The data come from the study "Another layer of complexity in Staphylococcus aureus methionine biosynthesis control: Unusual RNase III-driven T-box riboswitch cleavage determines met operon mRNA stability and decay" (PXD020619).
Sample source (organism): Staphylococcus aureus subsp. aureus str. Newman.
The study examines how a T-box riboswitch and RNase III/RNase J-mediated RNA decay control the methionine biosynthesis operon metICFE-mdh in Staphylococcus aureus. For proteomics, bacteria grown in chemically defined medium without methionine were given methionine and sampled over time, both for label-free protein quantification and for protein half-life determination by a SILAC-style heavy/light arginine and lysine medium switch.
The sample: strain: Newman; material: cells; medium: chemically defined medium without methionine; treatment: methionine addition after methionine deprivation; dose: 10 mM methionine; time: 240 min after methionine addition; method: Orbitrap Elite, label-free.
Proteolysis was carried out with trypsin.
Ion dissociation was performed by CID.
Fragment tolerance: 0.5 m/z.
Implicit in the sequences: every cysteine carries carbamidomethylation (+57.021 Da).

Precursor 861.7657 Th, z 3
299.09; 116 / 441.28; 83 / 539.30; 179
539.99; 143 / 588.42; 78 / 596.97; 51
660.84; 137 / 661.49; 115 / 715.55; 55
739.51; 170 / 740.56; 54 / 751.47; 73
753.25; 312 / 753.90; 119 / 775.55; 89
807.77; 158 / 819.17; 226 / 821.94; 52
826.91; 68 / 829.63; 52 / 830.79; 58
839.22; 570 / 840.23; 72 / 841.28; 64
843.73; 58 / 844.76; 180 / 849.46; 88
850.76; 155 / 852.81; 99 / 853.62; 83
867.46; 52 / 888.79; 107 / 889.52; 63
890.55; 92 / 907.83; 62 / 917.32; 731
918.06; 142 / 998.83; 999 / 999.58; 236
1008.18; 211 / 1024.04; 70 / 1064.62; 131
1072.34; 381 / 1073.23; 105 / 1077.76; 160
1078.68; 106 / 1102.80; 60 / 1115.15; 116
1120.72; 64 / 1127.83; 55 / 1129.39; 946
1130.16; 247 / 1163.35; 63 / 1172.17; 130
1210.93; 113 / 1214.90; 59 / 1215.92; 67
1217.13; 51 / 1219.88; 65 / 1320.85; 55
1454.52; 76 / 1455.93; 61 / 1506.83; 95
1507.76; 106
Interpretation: YYNFYGVGALDKDPIKTGAEYAK [99%]
Share of listed intensity explained: 60% | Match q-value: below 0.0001 | Protein's organism: Staphylococcus aureus | Order taken from the database: G8-D11, P14-I15, T17-K23
Assignments:
739.51,y7
867.46,y8
1077.76,y10
539.30,y10++
596.97,y11++
1320.85,y12
660.84,y12++
839.22,y16++
888.79,y17++
917.32,y18++
998.83,y19++
1072.34,y20++
1129.39,y21++
753.25,y21+++
1210.93,y22++
441.28,b3
751.47,b5
1506.83,b13
753.90,b13++
849.46,y8-H2O
889.52,b7-H2O
299.09,a2
740.56,y7 M+1
1078.68,y10 M+1
1507.76,b13 M+1